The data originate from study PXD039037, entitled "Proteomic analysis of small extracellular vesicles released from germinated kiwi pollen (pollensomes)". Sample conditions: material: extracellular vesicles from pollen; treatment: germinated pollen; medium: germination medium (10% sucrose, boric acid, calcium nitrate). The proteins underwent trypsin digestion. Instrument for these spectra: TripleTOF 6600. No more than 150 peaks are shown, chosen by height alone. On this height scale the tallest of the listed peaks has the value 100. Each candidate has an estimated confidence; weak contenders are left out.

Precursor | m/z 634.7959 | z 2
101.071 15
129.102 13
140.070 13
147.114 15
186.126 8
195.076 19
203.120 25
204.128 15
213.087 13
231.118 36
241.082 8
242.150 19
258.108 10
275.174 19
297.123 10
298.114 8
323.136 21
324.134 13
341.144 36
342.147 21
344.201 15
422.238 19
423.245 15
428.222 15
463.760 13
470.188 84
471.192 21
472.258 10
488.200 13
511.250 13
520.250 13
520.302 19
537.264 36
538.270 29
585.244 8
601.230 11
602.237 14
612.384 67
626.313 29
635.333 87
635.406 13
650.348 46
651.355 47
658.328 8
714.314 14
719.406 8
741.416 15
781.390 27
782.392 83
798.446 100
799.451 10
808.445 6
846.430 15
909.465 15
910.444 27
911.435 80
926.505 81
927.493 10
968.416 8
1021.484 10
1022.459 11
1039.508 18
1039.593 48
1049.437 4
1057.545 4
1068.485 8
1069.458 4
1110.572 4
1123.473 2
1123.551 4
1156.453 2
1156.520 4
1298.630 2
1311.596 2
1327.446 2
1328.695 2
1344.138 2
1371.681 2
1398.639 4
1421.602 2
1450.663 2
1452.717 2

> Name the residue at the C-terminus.
Lysine, written K.

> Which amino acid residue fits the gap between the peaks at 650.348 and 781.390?
The gap is 131.042, which matches methionine (M), residue mass 131.040.

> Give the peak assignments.
101.071 -> imm(Q), 129.102 -> y1-H2O, 147.114 -> y1, 213.087 -> b2-H2O, 275.174 -> y3, 341.144 -> b3-H2O, 422.238 -> y4, 470.188 -> b4-H2O, 471.192 -> b4-H2O isotope, 488.200 -> b4, 520.250 -> y5-NH3, 537.264 -> y5, 601.230 -> b5-H2O, 650.348 -> y6, 714.314 -> b6-H2O, 781.390 -> y7, 910.444 -> y8, 1021.484 -> y9-NH3

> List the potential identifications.
ETQEMIDFAGK
Posterior probability: 99%

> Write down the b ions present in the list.
b4.

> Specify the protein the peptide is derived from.
Mannitol dehydrogenase (CEY00_Acc09959, A0A2R6R4J5), residues 309 to 319; it is shared, with other genes numbering 1.

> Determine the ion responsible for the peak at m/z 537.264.
That peak, m/z 537.264, is y5: the last 5 residues (DFAGK), charge 1+.

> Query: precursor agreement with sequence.
+1.4 ppm, based on a calculated m/z of 634.7950.